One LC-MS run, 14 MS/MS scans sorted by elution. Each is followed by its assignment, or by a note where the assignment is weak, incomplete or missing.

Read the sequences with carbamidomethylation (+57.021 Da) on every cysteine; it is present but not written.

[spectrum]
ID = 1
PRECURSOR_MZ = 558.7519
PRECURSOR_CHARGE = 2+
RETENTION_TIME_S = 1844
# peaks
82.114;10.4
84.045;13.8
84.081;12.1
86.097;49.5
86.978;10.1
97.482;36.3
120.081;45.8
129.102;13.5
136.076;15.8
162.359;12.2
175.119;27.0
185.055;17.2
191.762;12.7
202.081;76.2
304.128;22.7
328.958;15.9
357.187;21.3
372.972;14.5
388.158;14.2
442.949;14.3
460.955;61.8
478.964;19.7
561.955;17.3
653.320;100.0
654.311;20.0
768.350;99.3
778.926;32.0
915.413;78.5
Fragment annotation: 653.320 -> y5, 768.350 -> y6, 915.413 -> y7, 202.081 -> b2, 120.081 -> immonium F, 175.119 -> y1, 185.055 -> b2-NH3, 136.076 -> immonium Y, 84.045 -> immonium E-H2O
Peptide: SNFDSEYVR [0.90]
Chemical formula: C48H69N13O18
Mass error: +0.8 ppm
Bond coverage: 4 of 8
Observed mass: 1115.489 Da

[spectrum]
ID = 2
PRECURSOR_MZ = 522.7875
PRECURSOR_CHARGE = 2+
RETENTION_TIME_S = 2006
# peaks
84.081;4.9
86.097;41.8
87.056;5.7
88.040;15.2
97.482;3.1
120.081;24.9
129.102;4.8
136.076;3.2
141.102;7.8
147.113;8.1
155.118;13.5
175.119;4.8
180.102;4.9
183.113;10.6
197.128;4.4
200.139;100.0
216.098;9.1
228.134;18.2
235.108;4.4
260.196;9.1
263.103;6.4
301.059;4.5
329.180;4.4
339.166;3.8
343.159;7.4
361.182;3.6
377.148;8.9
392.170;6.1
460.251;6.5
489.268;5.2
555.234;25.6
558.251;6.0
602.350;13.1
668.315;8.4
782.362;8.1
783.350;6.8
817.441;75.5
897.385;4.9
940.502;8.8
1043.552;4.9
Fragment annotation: 200.139 -> a2, 817.441 -> y7, 86.097 -> immonium L/I, 228.134 -> b2, 88.040 -> immonium D, 602.350 -> y5, 216.098 -> int SQ, 260.196 -> y2, 147.113 -> y1, 343.159 -> int LND, 87.056 -> a1, 489.268 -> y4, 84.081 -> immonium K-NH3, 129.102 -> y1-H2O, 329.180 -> int ISQ
Peptide: NISQLNDIK [0.80]; or another sequence or form [0.20]
Observed mass: 1043.560 Da

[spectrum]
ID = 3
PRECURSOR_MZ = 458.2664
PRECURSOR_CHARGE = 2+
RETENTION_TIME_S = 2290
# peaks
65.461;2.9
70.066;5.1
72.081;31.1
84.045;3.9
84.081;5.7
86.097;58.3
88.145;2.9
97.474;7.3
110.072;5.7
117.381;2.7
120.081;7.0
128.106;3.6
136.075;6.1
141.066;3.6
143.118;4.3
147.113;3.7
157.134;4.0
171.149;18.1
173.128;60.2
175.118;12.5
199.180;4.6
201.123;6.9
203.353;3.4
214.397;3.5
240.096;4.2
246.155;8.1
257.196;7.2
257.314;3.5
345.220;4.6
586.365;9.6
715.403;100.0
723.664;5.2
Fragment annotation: 715.403 -> y6, 173.128 -> a2, 86.097 -> immonium L/I, 72.081 -> immonium V, 175.118 -> y1, 586.365 -> y5, 246.155 -> y2, 201.123 -> b2, 345.220 -> y3, 84.045 -> immonium E-H2O
Peptide: SIEQLVAR [0.70]; or another sequence or form [0.30]
Observed mass: 914.518 Da

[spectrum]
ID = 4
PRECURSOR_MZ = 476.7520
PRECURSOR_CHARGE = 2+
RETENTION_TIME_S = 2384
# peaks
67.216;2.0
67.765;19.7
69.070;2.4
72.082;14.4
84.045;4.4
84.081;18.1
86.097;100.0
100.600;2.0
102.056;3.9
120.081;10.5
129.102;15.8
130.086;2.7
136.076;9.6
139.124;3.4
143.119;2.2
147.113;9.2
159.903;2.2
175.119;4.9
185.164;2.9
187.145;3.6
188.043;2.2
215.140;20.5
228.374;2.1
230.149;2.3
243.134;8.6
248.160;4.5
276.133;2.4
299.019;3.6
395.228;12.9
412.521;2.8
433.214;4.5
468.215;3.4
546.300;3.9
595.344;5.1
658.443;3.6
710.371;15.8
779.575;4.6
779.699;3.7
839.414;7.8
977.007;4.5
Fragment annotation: 86.097 -> immonium L/I, 215.140 -> a2, 84.081 -> immonium K-NH3, 710.371 -> y6, 129.102 -> y1-H2O, 395.228 -> y3, 120.081 -> immonium F, 147.113 -> y1, 243.134 -> b2, 839.414 -> y7, 595.344 -> y5, 248.160 -> y2, 84.045 -> immonium E-H2O, 102.056 -> immonium E, 130.086 -> y1-NH3, 230.149 -> y2-H2O
Peptide: IEDSIFTK [0.95]
Chemical formula: C43H69N9O15
Mass error: -2.0 ppm
Bond coverage: 6 of 7
Observed mass: 951.489 Da

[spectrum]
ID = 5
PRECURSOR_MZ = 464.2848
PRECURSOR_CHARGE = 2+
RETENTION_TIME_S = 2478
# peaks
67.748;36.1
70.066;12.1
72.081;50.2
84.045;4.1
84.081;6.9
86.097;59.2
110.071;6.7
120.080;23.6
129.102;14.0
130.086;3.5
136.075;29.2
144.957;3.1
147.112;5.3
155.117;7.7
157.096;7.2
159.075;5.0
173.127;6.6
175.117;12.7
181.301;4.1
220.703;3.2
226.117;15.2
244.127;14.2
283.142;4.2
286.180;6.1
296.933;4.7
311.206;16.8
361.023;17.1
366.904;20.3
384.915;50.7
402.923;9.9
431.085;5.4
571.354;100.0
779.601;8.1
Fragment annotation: 571.354 -> y5, 86.097 -> immonium L/I, 72.081 -> immonium V, 226.117 -> b3-H2O, 244.127 -> b3, 129.102 -> a2, 175.117 -> y1, 70.066 -> immonium P, 157.096 -> b2, 286.180 -> y5++
Peptide: VGSIPLSVR [0.50]; or another sequence or form [0.50]
Observed mass: 926.555 Da

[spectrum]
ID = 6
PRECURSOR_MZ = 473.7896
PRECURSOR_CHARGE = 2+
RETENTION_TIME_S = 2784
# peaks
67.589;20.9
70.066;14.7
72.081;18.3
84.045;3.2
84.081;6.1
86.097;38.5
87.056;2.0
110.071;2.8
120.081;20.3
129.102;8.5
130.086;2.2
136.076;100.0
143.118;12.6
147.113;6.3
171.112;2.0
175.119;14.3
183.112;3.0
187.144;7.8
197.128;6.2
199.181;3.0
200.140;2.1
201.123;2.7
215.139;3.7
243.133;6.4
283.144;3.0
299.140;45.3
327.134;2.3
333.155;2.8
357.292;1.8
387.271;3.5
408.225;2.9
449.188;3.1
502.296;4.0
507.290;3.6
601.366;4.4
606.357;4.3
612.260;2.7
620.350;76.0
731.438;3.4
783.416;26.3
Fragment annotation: no ion series assigned
Peptide: unknown
Observed mass: 945.565 Da

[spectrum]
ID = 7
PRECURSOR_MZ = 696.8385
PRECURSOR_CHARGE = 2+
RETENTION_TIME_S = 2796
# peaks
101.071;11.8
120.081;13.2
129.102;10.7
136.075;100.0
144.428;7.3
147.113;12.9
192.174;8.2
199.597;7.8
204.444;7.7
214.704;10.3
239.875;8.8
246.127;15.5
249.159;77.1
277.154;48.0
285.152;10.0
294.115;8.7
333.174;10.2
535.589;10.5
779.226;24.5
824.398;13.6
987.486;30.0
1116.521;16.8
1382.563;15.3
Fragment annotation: 136.075 -> immonium Y, 249.159 -> a2, 277.154 -> b2, 987.486 -> y8, 1116.521 -> y9, 147.113 -> y1, 101.071 -> immonium Q, 129.102 -> y1-H2O, 333.174 -> y3
Peptide: LYEYSYIQDAK [0.80]; or another sequence or form [0.20]
Observed mass: 1391.662 Da

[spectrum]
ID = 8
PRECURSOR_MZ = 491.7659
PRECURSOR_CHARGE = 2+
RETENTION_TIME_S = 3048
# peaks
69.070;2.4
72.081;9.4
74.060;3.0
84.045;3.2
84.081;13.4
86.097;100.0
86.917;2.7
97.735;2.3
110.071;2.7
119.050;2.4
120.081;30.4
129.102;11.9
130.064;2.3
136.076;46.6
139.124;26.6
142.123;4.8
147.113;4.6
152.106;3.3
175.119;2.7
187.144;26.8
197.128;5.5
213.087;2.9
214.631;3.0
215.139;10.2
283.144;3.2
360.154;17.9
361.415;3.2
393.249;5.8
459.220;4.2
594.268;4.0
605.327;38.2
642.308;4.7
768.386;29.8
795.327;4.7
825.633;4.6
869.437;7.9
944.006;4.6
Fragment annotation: 86.097 -> immonium L/I, 136.076 -> immonium Y, 605.327 -> y5, 120.081 -> immonium F, 768.386 -> y6, 187.144 -> a2, 360.154 -> int PDF, 84.081 -> immonium K-NH3, 129.102 -> y1-H2O, 215.139 -> b2, 72.081 -> immonium V, 869.437 -> y7, 393.249 -> y3, 197.128 -> b2-H2O, 147.113 -> y1, 459.220 -> int PDFV, 74.060 -> immonium T, 213.087 -> int PD
Peptide: ITYPDFVK [0.85]; or another sequence or form [0.15]
Chemical formula: C48H71N9O13
Mass error: +0.1 ppm
Bond coverage: 5 of 7
Observed mass: 981.517 Da

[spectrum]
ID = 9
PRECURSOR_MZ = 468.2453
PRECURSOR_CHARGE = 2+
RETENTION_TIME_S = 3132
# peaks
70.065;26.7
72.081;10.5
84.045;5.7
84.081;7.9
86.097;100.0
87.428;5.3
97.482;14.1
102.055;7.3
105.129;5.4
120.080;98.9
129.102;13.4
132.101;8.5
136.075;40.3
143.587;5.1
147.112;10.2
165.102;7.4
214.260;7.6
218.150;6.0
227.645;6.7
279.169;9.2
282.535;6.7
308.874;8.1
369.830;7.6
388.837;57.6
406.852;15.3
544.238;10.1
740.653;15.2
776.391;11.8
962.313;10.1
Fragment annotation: no ion series assigned
Peptide: no reliable match
Observed mass: 934.476 Da

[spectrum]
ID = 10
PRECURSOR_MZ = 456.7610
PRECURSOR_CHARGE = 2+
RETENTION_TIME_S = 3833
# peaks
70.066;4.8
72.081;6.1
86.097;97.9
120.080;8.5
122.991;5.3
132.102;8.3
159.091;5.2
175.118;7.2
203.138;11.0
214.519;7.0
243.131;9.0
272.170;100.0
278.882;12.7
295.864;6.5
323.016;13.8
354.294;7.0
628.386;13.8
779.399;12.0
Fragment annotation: no ion series assigned
Peptide: no reliable match
Observed mass: 911.507 Da

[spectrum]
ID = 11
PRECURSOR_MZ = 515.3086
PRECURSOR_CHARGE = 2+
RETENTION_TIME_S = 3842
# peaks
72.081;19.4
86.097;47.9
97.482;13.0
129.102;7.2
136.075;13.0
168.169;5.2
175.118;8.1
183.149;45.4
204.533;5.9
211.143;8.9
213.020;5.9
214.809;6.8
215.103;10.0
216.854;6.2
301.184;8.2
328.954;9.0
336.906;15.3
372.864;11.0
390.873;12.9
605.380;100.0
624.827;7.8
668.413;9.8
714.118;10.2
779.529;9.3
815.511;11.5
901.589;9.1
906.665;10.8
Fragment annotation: 605.380 -> y5, 86.097 -> immonium L/I, 183.149 -> int PI-CO, 72.081 -> immonium V, 815.511 -> y7, 215.103 -> b2, 211.143 -> int PI, 175.118 -> y1
Peptide: VDPIFVAIR [0.25]; or another sequence or form [0.75]
Observed mass: 1028.603 Da

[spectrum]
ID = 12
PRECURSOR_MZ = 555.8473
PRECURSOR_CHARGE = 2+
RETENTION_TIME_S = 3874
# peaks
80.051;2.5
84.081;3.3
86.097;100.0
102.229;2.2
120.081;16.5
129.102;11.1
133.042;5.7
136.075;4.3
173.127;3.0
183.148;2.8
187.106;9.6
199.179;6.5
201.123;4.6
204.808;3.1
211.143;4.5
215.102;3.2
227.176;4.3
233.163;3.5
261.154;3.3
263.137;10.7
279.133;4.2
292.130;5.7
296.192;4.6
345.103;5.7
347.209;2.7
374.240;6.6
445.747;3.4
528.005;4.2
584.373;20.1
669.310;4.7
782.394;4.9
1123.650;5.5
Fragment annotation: 86.097 -> immonium L/I, 584.373 -> y5, 129.102 -> y1-H2O, 374.240 -> y3, 199.179 -> int IL-CO, 201.123 -> b2, 296.192 -> b3-H2O, 211.143 -> int PI, 227.176 -> int IL, 261.154 -> y2, 84.081 -> immonium K-NH3, 173.127 -> a2, 183.148 -> int PI-CO
Peptide: ISLNVPILNK [0.60]; or another sequence or form [0.40]
Observed mass: 1109.680 Da

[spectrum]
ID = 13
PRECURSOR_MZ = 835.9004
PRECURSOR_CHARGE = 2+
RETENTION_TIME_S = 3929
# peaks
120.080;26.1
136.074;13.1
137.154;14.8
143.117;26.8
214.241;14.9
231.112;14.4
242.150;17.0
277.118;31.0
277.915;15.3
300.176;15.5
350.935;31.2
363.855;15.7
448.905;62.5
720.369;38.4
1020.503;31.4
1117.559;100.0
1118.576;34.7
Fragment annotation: 1117.559 -> y10, 720.369 -> y6, 1020.503 -> y9, 277.118 -> b2, 120.080 -> immonium F, 136.074 -> immonium Y
Peptide: FEYNPSNVVNAFNR [0.85]; or another sequence or form [0.15]
Chemical formula: C75H107N21O23
Mass error: +0.8 ppm
Bond coverage: 4 of 13
Observed mass: 1669.786 Da

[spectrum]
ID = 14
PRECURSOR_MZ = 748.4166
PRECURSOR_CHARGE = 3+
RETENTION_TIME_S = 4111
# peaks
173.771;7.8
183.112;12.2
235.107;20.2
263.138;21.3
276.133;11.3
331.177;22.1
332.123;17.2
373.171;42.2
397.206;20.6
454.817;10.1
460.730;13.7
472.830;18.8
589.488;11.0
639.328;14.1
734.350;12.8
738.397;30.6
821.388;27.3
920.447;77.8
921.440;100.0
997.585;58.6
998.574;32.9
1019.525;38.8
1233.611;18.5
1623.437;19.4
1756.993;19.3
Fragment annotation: 920.447 -> b8, 997.585 -> y9, 1019.525 -> b9, 821.388 -> b7, 397.206 -> int PEVA, 639.328 -> int PEVAEL, 460.730 -> b8++
Peptide: ALQHEQNVVQVPEVAELVIK [0.60]; or another sequence or form [0.40]
Observed mass: 2242.228 Da

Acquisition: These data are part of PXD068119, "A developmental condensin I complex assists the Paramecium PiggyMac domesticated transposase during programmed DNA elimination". Biological source: Paramecium tetraurelia. The study asks how the Paramecium PiggyMac (Pgm) domesticated transposase and its PgmL partners are targeted during programmed DNA elimination. Proximity labelling proteomes of Pgm and PgmL4a revealed condensin I subunits, and immunoprecipitations of a developmental condensin tested its physical links to the cleavage machinery. Digestion of the proteins employed trypsin. Instrument of acquisition: timsTOF Pro 2.